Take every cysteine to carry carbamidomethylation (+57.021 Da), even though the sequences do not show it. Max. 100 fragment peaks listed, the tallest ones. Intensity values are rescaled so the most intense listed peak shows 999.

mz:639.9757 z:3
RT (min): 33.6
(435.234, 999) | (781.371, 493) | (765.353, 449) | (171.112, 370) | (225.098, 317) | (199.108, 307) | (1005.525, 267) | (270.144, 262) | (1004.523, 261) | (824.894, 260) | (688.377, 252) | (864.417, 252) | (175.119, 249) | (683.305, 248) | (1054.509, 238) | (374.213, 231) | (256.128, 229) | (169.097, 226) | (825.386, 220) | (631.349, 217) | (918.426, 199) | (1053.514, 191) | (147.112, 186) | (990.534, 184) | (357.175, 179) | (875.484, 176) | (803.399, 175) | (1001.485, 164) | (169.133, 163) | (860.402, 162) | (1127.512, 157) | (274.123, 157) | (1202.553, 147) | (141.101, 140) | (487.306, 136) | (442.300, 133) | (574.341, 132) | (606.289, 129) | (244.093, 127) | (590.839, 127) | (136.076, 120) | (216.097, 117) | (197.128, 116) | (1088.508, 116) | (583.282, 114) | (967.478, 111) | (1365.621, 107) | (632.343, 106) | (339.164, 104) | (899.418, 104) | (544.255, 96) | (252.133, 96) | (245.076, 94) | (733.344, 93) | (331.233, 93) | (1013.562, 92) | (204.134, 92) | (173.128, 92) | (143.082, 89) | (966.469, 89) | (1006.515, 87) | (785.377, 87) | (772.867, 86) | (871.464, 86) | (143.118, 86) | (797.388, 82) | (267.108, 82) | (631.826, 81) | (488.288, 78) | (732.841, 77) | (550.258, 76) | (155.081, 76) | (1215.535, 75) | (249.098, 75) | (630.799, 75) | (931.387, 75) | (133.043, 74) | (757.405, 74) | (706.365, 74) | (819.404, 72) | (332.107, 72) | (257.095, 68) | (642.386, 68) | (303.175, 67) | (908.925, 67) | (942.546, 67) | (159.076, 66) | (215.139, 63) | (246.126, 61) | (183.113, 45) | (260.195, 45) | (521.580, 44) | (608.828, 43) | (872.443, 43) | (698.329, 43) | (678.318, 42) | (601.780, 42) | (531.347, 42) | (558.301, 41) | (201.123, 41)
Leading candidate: TPASPVYNSHVSQDPYR
Posterior probability: 99%
Mods: none | Elemental formula: C84H124N24O28 | Theoretical neutral mass: 1916.9017 Da | Mass error: +1.9 ppm | Matched intensity: 53% | Backbone bonds with an ion: 15 of 16 | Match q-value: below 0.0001
Peak identities:
y1: 175.119
y3: 435.234
y4: 550.258
y5: 678.318
y6: 765.353
y7: 864.417
y8: 1001.485
y9: 1088.508
y10: 1202.553
y10++: 601.780
y11: 1365.621
y11++: 683.305
y12++: 732.841
y13++: 781.371
y14++: 824.894
y15++: 860.402
y16++: 908.925
y16+++: 606.289
b2: 199.108
b3: 270.144
b4: 357.175
b10: 1054.509
y13-NH3++: 772.867
b3-H2O: 252.133
b4-H2O: 339.164
b9-H2O: 899.418
b14-H2O++: 733.344
a2: 171.112
internal PA-CO: 141.101
internal AS: 159.076
internal PA: 169.097
internal PV-CO: 169.133
internal PV: 197.128
internal SQ: 216.097
internal SH: 225.098
internal QD: 244.093
internal PAS: 256.128
internal PVYNSH: 698.329
imm(Y): 136.076

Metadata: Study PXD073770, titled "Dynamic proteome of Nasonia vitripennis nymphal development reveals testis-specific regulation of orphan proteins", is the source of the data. The sample originates from Nasonia vitripennis. Proteolytic enzyme: trypsin. Instrument used: Q Exactive HF.